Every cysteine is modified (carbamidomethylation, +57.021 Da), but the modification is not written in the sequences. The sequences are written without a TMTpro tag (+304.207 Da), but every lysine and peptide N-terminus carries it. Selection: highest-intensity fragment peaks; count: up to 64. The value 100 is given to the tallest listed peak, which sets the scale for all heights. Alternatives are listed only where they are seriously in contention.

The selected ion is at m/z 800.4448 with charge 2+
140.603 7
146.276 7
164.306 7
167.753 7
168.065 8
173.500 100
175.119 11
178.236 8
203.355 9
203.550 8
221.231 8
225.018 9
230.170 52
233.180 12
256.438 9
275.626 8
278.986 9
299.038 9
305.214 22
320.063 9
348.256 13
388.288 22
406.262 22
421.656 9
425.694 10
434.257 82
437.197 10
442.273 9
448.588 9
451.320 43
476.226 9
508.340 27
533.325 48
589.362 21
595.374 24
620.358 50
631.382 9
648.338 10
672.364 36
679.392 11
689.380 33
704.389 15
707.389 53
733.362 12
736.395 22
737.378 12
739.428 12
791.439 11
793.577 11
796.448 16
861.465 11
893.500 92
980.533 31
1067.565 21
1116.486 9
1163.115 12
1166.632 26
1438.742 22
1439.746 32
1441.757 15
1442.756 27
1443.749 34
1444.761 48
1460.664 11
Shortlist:
1. EVSSPGGSSGK, probability 99%
Monoisotopic mass: 1598.8761 Da
Protein's organism: Rattus norvegicus
Observed mass: 1598.875 Da
Order not shown by the fragments: G7-S8
Annotation: {"y1 +K": 451.320, "y2 +G": 508.340, "y3 +S": 595.374, "y5 +GS": 739.428, "y6 +G": 796.448, "y7 +P": 893.500, "y8 +S": 980.533, "y9 +S": 1067.565, "y10 +V": 1166.632, "b1 +E": 434.257, "b2 +V": 533.325, "b3 +S": 620.358, "b4 +S": 707.389, "b6 +PG": 861.465, "b4-H2O": 689.380, "a1": 406.262, "a4": 679.392, "precursor-H2O^2": 791.439, "intact tag": 305.214}

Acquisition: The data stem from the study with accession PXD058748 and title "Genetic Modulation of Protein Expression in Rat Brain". The specimen is from Rattus norvegicus. Sample conditions: material: whole brain. Proteins were digested with trypsin. These are HCD spectra acquired on Orbitrap Fusion.